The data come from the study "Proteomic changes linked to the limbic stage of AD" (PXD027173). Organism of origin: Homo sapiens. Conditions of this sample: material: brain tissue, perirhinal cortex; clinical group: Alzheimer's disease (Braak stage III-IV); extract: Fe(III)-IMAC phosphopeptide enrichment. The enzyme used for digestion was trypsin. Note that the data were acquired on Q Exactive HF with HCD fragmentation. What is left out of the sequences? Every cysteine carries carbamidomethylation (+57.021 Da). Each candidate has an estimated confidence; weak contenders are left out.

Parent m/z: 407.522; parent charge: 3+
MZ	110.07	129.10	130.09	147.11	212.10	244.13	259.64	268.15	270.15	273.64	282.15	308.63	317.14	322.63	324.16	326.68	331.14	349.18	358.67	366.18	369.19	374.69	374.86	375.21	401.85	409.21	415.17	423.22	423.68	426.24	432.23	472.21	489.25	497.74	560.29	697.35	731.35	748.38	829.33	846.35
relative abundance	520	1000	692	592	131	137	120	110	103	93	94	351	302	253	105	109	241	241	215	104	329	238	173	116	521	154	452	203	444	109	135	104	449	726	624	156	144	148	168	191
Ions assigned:
* 110.07 = imm. H
* 129.10 = y1-18
* 130.09 = y1-17
* 147.11 = y1
* 212.10 = GGP internal
* 244.13 = b2
* 282.15 = b5-98^2+
* 322.63 = b5-17^2+
* 331.14 = b5^2+
* 349.18 = y7^2+
* 374.69 = b8-98^2+
* 374.86 = parent-98^3+
* 375.21 = y3
* 401.85 = parent-17^3+
* 415.17 = b8-17^2+
* 423.22 = b9-98^2+
* 423.68 = b8^2+
* 426.24 = b4-98
* 432.23 = y4
* 472.21 = b9^2+
* 489.25 = y5
* 497.74 = y10-98^2+
* 560.29 = y6
* 697.35 = y7
* 748.38 = b8-98
* 829.33 = b8-17
* 846.35 = b8
Likeliest peptide: KDS[Phospho]IHAGGPMK (prob. 99%)
Calculated monoisotopic mass: 1219.5421 Da
Matched intensity: 80%
Bond coverage: 8 of 10
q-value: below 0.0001
Measured neutral mass: 1219.544 Da
Residues whose order the peaks leave open: K1-D2, S3-I4